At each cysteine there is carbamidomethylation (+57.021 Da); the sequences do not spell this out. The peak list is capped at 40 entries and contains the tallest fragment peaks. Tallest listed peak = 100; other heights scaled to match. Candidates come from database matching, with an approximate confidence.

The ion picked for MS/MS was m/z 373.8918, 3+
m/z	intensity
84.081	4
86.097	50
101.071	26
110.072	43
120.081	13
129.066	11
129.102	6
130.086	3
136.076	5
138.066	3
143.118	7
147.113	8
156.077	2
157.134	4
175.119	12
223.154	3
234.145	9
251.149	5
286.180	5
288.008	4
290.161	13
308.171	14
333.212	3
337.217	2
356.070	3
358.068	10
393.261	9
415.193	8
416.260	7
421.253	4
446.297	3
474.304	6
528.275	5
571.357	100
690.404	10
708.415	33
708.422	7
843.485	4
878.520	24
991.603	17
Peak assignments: 175.119 [y1], 474.304 [y4], 571.357 [y5], 286.180 [y5(2+)], 708.415 [y6], 878.520 [y8], 991.603 [y9], 129.066 [b2], 690.404 [y6-18], 101.071 [a2], 223.154 [int(LH-28)], 251.149 [int(LH)], 308.171 [int(GLH)], 421.253 [int(LGLH)], 86.097 [immonium L/I], 110.072 [immonium H]
Shortlist:
1) GALGLHPSVLR, 99%
Mods: none | Chemical formula: C50H86N16O13 | Theoretical neutral mass: 1118.6560 Da | Mass error: -2.2 ppm | Intensity explained: 72% | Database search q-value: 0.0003 | Protein: Uncharacterized protein (SMACR_00179, A0A8S9A734) | Protein positions: 455-465 | Neutral mass: 1118.654 Da

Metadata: Species: Sordaria macrospora. Experimental condition: material: mycelium; medium: biomalt maize medium (BMM), liquid; time: 3 days growth; extract: anti-TagRFP-T pulldown, in-gel tryptic digest. The digesting enzyme was trypsin. For these measurements the instrument was Q Exactive HF. Multiply charged fragments may be listed at their singly charged m/z, since the data were charge-deconvoluted.